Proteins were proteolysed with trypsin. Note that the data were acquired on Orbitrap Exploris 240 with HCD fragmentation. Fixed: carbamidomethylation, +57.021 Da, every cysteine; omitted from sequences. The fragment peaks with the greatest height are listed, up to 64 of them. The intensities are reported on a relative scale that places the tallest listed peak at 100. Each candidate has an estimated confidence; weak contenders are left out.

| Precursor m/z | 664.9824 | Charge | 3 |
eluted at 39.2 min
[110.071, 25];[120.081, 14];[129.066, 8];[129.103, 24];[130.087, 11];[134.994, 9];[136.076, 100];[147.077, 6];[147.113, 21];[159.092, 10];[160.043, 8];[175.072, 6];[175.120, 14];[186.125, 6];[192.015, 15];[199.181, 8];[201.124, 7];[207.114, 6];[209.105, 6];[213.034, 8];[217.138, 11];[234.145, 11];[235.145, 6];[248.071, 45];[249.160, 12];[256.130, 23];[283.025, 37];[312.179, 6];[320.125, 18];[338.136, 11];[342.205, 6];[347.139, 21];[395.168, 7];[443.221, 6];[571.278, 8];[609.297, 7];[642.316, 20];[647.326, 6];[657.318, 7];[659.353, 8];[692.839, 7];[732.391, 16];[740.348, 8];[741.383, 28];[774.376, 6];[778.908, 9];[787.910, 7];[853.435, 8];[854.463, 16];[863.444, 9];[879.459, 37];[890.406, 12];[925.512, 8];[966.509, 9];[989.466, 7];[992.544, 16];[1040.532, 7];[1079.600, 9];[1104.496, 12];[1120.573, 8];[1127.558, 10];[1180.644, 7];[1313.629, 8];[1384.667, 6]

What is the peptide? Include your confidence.
SCVVYAGESDAIVAQMHR
Confidence in the match: very strong

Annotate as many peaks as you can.
110.071  H immonium
129.066  int. AG
136.076  Y immonium
175.120  y1
248.071  b2
312.179  y2
347.139  b3
443.221  y3
571.278  y4
642.316  y5
657.318  y12^2+
692.839  y13^2+
741.383  y6
774.376  y14^2+
854.463  y7
925.512  y8
1040.532  y9
1127.558  y10
1313.629  y12
1384.667  y13
Likely also present: ILDVGCGVGGPMR/2 at m/z 665.83, with b3 342.205, y9 890.406, y10 989.466, y11 1104.496